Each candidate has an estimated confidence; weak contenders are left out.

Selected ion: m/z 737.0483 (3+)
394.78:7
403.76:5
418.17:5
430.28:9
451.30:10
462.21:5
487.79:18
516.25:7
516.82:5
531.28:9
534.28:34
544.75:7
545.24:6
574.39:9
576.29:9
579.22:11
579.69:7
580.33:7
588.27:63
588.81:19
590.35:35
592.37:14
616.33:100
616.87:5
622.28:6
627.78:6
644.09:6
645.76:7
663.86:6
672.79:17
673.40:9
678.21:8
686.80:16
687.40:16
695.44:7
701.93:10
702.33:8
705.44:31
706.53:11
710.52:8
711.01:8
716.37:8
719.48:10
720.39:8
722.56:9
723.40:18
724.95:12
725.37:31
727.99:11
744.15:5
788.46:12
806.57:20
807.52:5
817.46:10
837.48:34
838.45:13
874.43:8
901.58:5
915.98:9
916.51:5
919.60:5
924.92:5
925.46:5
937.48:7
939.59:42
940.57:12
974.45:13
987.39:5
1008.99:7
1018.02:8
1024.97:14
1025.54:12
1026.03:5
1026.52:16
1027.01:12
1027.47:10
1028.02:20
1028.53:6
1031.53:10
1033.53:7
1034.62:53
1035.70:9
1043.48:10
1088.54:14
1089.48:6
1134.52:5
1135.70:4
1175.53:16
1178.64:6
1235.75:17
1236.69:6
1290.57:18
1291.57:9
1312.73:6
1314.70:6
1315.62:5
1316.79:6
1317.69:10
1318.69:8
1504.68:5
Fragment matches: 462.21 = y3+; 576.29 = y4+; 723.40 = y5+; 837.48 = y6+; 974.45 = y7+; 487.79 = y7++; 1031.53 = y8+; 516.25 = y8++; 1088.54 = y9+; 544.75 = y9++; 1175.53 = y10+; 588.27 = y10++; 1290.57 = y11+; 645.76 = y11++; 702.33 = y12++; 1504.68 = y13+; 418.17 = b1+; 592.37 = b3+; 705.44 = b4+; 806.57 = b5+; 919.60 = b6+; 1034.62 = b7+; 1178.64 = b9+; 1235.75 = b10+; 686.80 = b11++; 817.46 = b13++; 874.43 = b14++; 924.92 = b15++; 1018.02 = b16++; 574.39 = b3-H2O+; 788.46 = b5-H2O+; 901.58 = b6-H2O+; 915.98 = b15-H2O++; 706.53 = b4+ isotope; 807.52 = b5+ isotope; 838.45 = y6+ isotope; 1035.70 = b7+ isotope; 1089.48 = y9+ isotope; 1236.69 = b10+ isotope; 1291.57 = y11+ isotope
Peptide: [+304.2071]-ISSITLDSGGHNFNTWR
Confidence: confident
Other candidates: none
Modifications: a TMTpro tag on the N-terminus
Theoretical neutral mass: 2208.1248 Da
Mass error: -0.8 ppm
Intensity explained: 43%
Protein: Putative esterase (KY5_4460, A0A291QD22)
Organism: Streptomyces formicae
Neutral mass: 2208.123 Da
Residues whose order the peaks leave open: none

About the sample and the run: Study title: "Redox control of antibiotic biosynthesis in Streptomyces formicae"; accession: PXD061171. Source organism: Streptomyces formicae. Conditions of this sample: material: whole-cell biomass; medium: SFM agar; time: 5 days growth. Enzymatic digestion was performed using trypsin. Instrument and fragmentation method: Orbitrap Eclipse, CID. Fragment m/z values are accurate only to about 0.5.